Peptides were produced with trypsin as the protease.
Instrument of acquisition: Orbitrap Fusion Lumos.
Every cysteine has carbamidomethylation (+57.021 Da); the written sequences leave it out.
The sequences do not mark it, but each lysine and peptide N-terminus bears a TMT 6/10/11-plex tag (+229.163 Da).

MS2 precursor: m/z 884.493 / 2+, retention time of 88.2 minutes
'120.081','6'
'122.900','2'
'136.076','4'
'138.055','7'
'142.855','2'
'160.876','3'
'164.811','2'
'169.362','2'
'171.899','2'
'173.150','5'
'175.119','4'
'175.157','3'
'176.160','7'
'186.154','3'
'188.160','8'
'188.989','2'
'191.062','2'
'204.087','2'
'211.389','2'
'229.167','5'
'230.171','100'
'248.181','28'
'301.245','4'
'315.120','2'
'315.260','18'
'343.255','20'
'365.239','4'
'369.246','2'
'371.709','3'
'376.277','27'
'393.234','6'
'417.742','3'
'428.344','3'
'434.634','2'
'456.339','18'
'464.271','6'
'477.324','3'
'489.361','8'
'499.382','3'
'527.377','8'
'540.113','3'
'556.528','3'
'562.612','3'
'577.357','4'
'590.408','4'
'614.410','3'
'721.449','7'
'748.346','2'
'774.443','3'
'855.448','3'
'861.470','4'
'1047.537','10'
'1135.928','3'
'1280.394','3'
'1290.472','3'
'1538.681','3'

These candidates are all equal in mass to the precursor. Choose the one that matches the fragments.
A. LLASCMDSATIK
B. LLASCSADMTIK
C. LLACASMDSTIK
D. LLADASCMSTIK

B
How many b and y ions does each candidate match? 8 for A, 11 for B, 6 for C and 6 for D.

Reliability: 99%
What each peak is:
m/z 230.171: cleaved tag
m/z 315.260: a1
m/z 343.255: b1
m/z 376.277: y1
m/z 428.344: a2
m/z 456.339: b2
m/z 489.361: y2
m/z 499.382: a3
m/z 527.377: b3
m/z 590.408: y3
m/z 614.410: b4
m/z 721.449: y4
m/z 774.443: b5
m/z 861.470: b6
m/z 1047.537: b8